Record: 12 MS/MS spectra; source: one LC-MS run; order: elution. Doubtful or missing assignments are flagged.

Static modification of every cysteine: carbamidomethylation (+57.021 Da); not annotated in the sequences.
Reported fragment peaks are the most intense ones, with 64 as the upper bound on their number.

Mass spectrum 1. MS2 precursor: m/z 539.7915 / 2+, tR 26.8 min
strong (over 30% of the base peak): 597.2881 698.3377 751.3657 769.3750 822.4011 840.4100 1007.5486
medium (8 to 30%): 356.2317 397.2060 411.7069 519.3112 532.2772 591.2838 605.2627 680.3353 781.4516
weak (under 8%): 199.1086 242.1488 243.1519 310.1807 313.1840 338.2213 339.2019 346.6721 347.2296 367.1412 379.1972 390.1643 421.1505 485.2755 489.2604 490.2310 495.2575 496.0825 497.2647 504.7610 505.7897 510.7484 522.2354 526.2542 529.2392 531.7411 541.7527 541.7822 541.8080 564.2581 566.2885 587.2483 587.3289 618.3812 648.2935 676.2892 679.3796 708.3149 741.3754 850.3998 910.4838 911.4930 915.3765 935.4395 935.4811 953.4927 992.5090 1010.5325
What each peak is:
y3: 347.23
y5: 519.31
y6: 618.38
y7: 781.45
y8: 910.48
y9: 1007.55
y8 13C: 911.49
Putative IDs:
1. APEYVATVTK (0.90)
Calculated monoisotopic mass: 1077.5706 Da
Matched intensity: 13%

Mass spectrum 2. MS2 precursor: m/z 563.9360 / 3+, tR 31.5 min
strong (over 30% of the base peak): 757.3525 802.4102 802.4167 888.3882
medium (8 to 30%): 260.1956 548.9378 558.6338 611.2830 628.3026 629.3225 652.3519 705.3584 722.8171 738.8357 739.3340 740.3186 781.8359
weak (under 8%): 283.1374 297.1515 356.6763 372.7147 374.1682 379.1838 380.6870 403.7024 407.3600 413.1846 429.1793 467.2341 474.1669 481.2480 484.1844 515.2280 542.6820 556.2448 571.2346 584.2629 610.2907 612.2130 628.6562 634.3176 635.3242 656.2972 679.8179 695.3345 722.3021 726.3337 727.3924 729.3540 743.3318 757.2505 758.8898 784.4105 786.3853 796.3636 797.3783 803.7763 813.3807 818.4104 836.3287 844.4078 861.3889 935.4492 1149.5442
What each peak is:
y2: 260.20
y5: 634.32
y6: 705.36
y7: 802.41
y8^2: 467.23
b6: 628.30
b7: 757.35
b7^2: 379.18
b8: 888.39
y7-18: 784.41
y12-18^2: 679.82
b3-17: 297.15
b5-18: 481.25
b6-18: 610.29
b6-17: 611.28
b7-18: 739.33
b7-17: 740.32
a7: 729.35
int PAN: 283.14
int EMPA: 429.18
Putative IDs:
1. KANGQEEMPANEMLK (0.90)
Calculated monoisotopic mass: 1688.7862 Da
Matched intensity: 57%

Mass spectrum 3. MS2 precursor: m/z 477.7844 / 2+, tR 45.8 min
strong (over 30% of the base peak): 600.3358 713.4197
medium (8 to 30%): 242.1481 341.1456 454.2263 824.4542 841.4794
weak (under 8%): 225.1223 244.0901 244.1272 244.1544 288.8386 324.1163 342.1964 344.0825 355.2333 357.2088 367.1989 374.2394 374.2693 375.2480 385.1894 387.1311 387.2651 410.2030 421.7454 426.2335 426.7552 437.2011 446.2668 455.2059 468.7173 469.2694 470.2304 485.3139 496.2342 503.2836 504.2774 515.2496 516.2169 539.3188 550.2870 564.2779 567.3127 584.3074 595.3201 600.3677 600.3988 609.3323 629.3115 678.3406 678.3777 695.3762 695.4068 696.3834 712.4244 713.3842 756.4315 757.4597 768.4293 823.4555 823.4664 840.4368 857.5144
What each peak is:
y3: 374.24
y4: 503.28
y5: 600.34
y6: 713.42
y6^2: 357.21
y7: 841.48
b2: 242.15
b3: 355.23
b6: 695.38
y6-18: 695.41
y7-18: 823.47
y7-17: 824.45
b2-17: 225.12
b6-17: 678.34
p-17^2: 469.27
int PEN: 341.15
int IPEN: 454.23
Putative IDs:
1. LQIPENIK (0.99)
Calculated monoisotopic mass: 953.5546 Da
Matched intensity: 73%

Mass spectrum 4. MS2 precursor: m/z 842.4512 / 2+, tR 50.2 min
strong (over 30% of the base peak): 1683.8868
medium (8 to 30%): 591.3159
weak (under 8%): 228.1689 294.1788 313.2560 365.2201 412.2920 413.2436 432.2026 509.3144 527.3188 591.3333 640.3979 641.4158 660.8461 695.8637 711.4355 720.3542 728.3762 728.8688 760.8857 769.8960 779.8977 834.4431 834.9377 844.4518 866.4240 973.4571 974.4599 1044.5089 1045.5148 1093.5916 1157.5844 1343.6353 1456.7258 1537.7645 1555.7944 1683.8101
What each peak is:
y2: 294.18
y3: 365.22
y5: 591.32
y6: 728.38
y8: 973.46
y9: 1044.51
y10: 1157.58
y12: 1343.64
y13: 1456.73
y13^2: 728.87
y14: 1555.79
b2: 228.17
b4: 412.29
b5: 527.32
b6: 640.40
b7: 711.44
b10: 1093.59
b13^2: 695.86
b14: 1537.76
y13-17^2: 720.35
y14-17^2: 769.90
b5-18: 509.31
b14-17^2: 760.89
a3: 313.26
p: 1683.89
y9 13C: 1045.51
Putative IDs:
1. KVLADLAMNHPEAFK (0.99)
Calculated monoisotopic mass: 1682.8814 Da
Matched intensity: 87%

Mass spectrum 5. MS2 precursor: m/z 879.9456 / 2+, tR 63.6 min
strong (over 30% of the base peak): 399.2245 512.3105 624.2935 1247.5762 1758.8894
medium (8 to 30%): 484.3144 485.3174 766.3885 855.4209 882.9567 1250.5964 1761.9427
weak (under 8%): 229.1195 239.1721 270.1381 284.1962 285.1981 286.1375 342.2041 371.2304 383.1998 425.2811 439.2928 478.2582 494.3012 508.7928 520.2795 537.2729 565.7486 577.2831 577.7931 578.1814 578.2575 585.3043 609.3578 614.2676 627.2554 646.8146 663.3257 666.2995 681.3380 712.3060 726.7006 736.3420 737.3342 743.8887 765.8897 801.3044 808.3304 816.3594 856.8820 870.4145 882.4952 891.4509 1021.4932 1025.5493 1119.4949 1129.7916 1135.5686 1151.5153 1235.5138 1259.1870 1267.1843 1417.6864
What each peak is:
y10: 1021.49
y12: 1247.58
y12^2: 624.29
y14: 1417.69
y15^2: 765.89
b2: 229.12
b3: 342.20
b4: 399.22
b5: 512.31
b6: 609.36
b5-18: 494.30
a4: 371.23
a5: 484.31
p: 1758.89
int IGI: 284.20
y15^2 13C: 766.39
Putative IDs:
1. LDIGIPEDGIAEQSSSK (0.90)
Calculated monoisotopic mass: 1757.8683 Da
Matched intensity: 59%

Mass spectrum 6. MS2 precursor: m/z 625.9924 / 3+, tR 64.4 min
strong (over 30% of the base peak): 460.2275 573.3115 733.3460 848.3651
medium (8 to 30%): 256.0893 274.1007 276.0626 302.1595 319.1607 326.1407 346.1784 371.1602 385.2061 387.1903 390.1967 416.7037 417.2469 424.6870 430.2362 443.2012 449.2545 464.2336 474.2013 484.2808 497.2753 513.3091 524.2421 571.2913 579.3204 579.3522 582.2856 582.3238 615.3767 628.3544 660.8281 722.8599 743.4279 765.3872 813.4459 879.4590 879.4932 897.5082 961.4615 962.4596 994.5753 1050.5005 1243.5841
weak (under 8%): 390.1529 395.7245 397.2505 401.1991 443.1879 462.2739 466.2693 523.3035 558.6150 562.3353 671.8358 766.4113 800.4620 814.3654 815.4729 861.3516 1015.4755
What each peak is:
y3: 346.18
y4: 460.23
y5: 573.31
y6: 733.35
y7: 848.37
y7^2: 424.69
y8: 961.46
b6: 615.38
b8: 743.43
y4-17: 443.20
y9-17: 1015.48
y12-18: 1243.58
y13-18^2: 671.84
y14-17^2: 722.86
b4-18: 397.25
b10-18: 897.51
Putative IDs:
1. ITTVTVAGTAIDCLNNGR (0.90)
Calculated monoisotopic mass: 1874.9520 Da
Matched intensity: 45%

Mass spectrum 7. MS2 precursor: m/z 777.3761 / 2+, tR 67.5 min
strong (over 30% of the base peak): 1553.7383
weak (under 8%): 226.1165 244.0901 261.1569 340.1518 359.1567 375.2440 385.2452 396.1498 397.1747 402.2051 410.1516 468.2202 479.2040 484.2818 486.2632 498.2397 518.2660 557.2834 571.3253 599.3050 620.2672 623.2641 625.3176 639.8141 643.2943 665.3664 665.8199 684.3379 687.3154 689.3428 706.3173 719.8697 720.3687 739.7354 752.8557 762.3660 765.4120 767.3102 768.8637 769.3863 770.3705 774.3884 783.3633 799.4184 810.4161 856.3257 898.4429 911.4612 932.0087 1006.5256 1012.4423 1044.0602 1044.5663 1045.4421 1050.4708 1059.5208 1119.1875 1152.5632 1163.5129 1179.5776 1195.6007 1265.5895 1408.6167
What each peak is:
y2: 261.16
y7: 911.46
y9: 1195.60
y11^2: 684.34
y12^2: 719.87
b4: 359.16
b6: 643.29
y5-18: 599.31
y10-18^2: 639.81
p-17^2: 768.86
p: 1553.74
y12^2 13C: 720.37
Putative IDs:
1. DAATHFFFDQINK (0.90)
Calculated monoisotopic mass: 1552.7310 Da
Matched intensity: 48%

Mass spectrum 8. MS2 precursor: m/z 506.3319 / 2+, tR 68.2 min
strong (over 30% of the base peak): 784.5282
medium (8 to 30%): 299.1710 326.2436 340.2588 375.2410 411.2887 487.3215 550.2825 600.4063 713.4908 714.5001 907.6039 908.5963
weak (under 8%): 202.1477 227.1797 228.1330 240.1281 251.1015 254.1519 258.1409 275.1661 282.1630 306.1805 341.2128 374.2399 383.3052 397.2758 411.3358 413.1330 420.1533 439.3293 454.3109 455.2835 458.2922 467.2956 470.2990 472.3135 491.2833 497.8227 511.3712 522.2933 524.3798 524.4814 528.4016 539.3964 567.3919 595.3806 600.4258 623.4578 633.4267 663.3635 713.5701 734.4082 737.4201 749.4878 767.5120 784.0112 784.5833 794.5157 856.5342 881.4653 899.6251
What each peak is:
y3: 374.24
y4: 487.32
y5: 600.41
y6: 713.49
y7: 784.53
b2: 228.13
b3: 299.17
y2-17: 258.14
y4-17: 470.30
p-17^2: 497.82
int ILV: 326.24
int LIL: 340.26
int LILV: 439.33
Putative IDs:
1. NLALILVQK (0.99)
Calculated monoisotopic mass: 1010.6488 Da
Matched intensity: 50%

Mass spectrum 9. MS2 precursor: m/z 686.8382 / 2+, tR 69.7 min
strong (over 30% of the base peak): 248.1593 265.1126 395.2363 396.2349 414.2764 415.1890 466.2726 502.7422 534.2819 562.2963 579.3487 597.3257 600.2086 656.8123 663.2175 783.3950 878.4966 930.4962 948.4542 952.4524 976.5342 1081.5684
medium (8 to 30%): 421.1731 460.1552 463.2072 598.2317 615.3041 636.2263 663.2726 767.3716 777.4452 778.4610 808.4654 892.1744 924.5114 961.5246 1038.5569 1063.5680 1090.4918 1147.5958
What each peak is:
y2: 248.16
y3: 395.24
y4: 466.27
y5: 579.35
y8: 878.50
b6-18: 663.22
Putative IDs:
1. EYSDADLLAFTK (0.90)
Calculated monoisotopic mass: 1371.6558 Da
Matched intensity: 26%

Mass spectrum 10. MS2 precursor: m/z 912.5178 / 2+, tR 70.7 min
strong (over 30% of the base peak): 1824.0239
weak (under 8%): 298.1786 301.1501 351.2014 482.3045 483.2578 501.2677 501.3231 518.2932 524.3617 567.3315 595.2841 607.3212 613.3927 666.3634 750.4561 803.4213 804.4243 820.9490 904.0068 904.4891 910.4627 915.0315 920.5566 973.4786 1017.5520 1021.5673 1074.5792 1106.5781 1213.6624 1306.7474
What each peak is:
y5: 518.29
y8: 803.42
y9: 904.49
y10: 1017.55
y11: 1074.58
b6: 613.39
b7: 750.46
b9: 920.56
b13: 1306.75
y3-17: 301.15
y5-17: 501.27
b5-18: 482.30
p-17^2: 904.01
p: 1824.02
Putative IDs:
1. AITTILHGLTGEVTVNGK (0.90)
Calculated monoisotopic mass: 1823.0153 Da
Matched intensity: 86%

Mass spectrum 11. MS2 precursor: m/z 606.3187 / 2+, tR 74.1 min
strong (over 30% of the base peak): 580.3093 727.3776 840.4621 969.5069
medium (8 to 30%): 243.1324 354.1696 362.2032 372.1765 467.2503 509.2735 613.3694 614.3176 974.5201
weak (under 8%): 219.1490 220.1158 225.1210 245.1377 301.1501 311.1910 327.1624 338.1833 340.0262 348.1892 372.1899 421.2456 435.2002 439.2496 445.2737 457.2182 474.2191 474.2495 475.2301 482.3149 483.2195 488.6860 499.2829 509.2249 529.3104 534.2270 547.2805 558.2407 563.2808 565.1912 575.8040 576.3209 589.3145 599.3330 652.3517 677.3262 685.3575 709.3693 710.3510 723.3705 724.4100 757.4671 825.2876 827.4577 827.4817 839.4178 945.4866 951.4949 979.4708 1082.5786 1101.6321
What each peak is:
y3: 362.20
y4: 509.27
y5: 580.31
y6: 727.38
y7: 840.46
y8: 969.51
y9: 1082.58
b2: 243.13
b3: 372.18
y5-17: 563.28
y6-18: 709.37
y6-17: 710.35
y8-18: 951.49
b2-18: 225.12
b3-18: 354.17
b4-18: 467.25
b5-18: 614.32
b6-18: 685.36
Putative IDs:
1. ELELFAFSQK (0.99)
Calculated monoisotopic mass: 1210.6234 Da
Matched intensity: 72%

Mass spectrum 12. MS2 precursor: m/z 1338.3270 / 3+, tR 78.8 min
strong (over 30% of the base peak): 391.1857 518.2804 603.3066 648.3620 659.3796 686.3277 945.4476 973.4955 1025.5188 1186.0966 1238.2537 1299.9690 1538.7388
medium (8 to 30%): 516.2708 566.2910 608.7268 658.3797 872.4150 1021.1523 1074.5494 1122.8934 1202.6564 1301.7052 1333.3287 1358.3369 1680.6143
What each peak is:
y5: 516.27
y6: 603.31
y14: 1538.74
b7: 658.38
b12: 1202.66
b13: 1301.71
Putative IDs:
1. TVSVTGIGINPYVQGFNDANVLTNSGWTQYNVSGPTNK (0.60)
2. something else (0.40)

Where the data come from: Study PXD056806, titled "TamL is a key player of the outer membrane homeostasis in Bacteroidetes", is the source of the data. The specimen is from Flavobacterium johnsoniae. Recorded for this sample: medium: CYE medium. Cleavage enzyme: trypsin. Which instrument? timsTOF Pro.